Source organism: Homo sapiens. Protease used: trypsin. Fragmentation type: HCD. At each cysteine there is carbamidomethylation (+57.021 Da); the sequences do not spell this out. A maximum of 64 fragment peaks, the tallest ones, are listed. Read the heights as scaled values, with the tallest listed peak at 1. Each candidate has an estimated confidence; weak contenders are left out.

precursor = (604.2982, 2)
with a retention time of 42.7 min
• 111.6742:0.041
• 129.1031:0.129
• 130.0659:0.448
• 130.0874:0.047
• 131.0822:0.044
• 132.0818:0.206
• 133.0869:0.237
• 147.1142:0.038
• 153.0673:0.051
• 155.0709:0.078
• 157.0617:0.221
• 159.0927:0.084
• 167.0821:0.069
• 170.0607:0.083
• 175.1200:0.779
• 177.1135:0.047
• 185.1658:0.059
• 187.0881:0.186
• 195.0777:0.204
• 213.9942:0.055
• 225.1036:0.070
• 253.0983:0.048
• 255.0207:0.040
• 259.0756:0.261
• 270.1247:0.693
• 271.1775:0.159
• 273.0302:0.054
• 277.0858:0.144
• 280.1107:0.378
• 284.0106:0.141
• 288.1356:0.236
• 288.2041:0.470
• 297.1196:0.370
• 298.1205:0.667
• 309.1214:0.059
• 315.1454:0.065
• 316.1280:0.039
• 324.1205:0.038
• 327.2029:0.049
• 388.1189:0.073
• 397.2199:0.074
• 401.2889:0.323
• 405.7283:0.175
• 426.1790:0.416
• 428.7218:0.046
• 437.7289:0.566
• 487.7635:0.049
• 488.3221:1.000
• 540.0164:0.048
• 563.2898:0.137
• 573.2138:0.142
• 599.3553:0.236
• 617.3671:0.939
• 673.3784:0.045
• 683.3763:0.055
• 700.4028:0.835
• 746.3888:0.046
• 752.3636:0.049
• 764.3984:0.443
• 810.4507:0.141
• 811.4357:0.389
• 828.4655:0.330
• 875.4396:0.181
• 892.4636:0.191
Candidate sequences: {"EWQM[Oxidation]ESLIR": "secure, 99%"}
Elemental formula: C52H82N14O17S; Theoretical neutral mass: 1206.5703 Da; Precursor error: +9.5 ppm; Bonds covered: 7 of 8; Species: Homo sapiens; Observed mass: 1206.582 Da
Fragment annotation: 488.3221 (y4), 617.3671 (y5), 700.4028 (y6-CH4SO), 175.1200 (y1), 298.1205 (b2-H2O), 437.7289 (y7-H2O++), 288.2041 (y2), 764.3984 (y6), 426.1790 (b3-H2O), 828.4655 (y7-CH4SO), 401.2889 (y3), 259.0756 (M[Oxidation]E-H2O internal), 599.3553 (y5-H2O), 288.1356 (a2), 892.4636 (y7), 875.4396 (y7-NH3), 271.1775 (y2-NH3), 277.0858 (M[Oxidation]E internal), 573.2138 (b4-H2O), 159.0927 (immonium W), 315.1454 (WQ internal), 746.3888 (y6-H2O), 316.1280 (b2)